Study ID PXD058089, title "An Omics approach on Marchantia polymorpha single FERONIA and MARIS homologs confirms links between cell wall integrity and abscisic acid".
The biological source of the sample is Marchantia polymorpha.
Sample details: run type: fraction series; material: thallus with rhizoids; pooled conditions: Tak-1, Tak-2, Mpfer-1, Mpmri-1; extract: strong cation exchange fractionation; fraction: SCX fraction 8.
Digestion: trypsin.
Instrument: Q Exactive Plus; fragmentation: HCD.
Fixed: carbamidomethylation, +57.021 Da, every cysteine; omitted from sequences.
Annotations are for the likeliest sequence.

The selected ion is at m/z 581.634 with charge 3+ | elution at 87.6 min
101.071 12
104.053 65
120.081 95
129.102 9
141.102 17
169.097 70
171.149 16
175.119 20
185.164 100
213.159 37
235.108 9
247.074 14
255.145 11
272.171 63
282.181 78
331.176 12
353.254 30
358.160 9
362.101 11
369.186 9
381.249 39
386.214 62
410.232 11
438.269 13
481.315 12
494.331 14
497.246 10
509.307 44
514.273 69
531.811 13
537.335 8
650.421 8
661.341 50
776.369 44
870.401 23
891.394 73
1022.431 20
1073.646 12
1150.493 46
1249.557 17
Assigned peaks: y1 +R = 175.119, y2 +P = 272.171, y3 +N = 386.214, y4 +Q = 514.273, y5 +F = 661.341, y5²⁺ = 331.176, y6 +D = 776.369, y7 +D = 891.394, y8 +M = 1022.431, y10 +GA = 1150.493, y11 +V = 1249.557, b2 +VL = 213.159, b4 +PA = 381.249, b5 +L = 494.331, b7 +VG = 650.421, y2-NH3 = 255.145, y3-NH3 = 369.186, y4-NH3 = 497.246, a2 = 185.164, a4 = 353.254, int. PA-CO = 141.102, int. PA = 169.097, int. MD = 247.074, int. LPA = 282.181, int. MDD = 362.101, int. PALVG = 438.269, int. PALVGA = 509.307, imm Q = 101.071, imm M = 104.053, imm F = 120.081
Call: VLPALVGAMDDFQNPR - 99%
Modified residues: none; Molecular formula: C77H123N21O23S; Calculated monoisotopic mass: 1741.8821 Da; Share of listed intensity explained: 90%; Bonds covered: 13 of 15; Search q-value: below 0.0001; Protein match: TOG domain-containing protein (AXG93_1440s1130, A0A176W1X6); Protein positions: 462-477; Protein's organism: Marchantia polymorpha; Residues whose order the peaks leave open: V1-L2, P3-A4